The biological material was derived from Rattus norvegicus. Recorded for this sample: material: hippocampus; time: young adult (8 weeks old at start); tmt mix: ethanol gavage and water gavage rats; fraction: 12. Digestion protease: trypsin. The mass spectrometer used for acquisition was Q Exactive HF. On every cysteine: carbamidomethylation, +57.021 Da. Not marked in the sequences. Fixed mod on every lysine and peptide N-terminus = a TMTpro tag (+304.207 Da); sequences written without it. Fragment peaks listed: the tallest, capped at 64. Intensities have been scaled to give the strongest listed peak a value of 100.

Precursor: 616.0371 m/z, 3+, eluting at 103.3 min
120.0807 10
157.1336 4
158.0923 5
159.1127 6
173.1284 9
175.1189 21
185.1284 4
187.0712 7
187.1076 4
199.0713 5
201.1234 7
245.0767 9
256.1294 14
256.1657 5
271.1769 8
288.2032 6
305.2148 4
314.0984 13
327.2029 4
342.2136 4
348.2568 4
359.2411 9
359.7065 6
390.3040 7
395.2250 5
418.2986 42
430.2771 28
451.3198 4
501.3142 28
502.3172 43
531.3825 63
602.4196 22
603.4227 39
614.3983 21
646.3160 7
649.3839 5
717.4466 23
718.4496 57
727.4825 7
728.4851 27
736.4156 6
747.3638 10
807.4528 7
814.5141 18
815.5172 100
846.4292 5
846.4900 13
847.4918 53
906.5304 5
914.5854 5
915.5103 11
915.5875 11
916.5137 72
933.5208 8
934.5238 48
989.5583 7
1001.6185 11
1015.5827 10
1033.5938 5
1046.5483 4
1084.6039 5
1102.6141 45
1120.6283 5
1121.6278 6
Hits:
#1 LIADESVSLLAAALR: confident, 99%
Mods: only the fixed ones; Molecular formula: C76[13C]7H145N19[15N]2O25; Error: -0.1 ppm; Backbone bonds with an ion: 14 of 14; Source protein: Monofunctional C1-tetrahydrofolate synthase, mitochondrial (Mthfd1l, B2GUZ3); Protein positions: 311-325; Species: Rattus norvegicus
Fragment assignments:
120.0807 10 n/a
157.1336 4 n/a
158.0923 5 y1-NH3
159.1127 6 n/a
173.1284 9 n/a
175.1189 21 y1
185.1284 4 n/a
187.0712 7 n/a
187.1076 4 n/a
199.0713 5 n/a
201.1234 7 n/a
245.0767 9 n/a
256.1294 14 n/a
256.1657 5 int(LAA)
271.1769 8 y2-NH3
288.2032 6 y2
305.2148 4 tag ion
314.0984 13 n/a
327.2029 4 int(LAAA)
342.2136 4 y3-NH3
348.2568 4 n/a
359.2411 9 y3
359.7065 6 n/a
390.3040 7 a1
395.2250 5 n/a
418.2986 42 b1
430.2771 28 y4
451.3198 4 n/a
501.3142 28 y5
502.3172 43 n/a
531.3825 63 b2
602.4196 22 b3
603.4227 39 n/a
614.3983 21 y6
646.3160 7 n/a
649.3839 5 n/a
717.4466 23 b4
718.4496 57 n/a
727.4825 7 y7
728.4851 27 n/a
736.4156 6 n/a
747.3638 10 n/a
807.4528 7 n/a
814.5141 18 y8
815.5172 100 n/a
846.4292 5 n/a
846.4900 13 b5
847.4918 53 n/a
906.5304 5 n/a
914.5854 5 n/a
915.5103 11 b6-H2O
915.5875 11 n/a
916.5137 72 n/a
933.5208 8 b6
934.5238 48 n/a
989.5583 7 n/a
1001.6185 11 n/a
1015.5827 10 n/a
1033.5938 5 n/a
1046.5483 4 n/a
1084.6039 5 n/a
1102.6141 45 n/a
1120.6283 5 n/a
1121.6278 6 n/a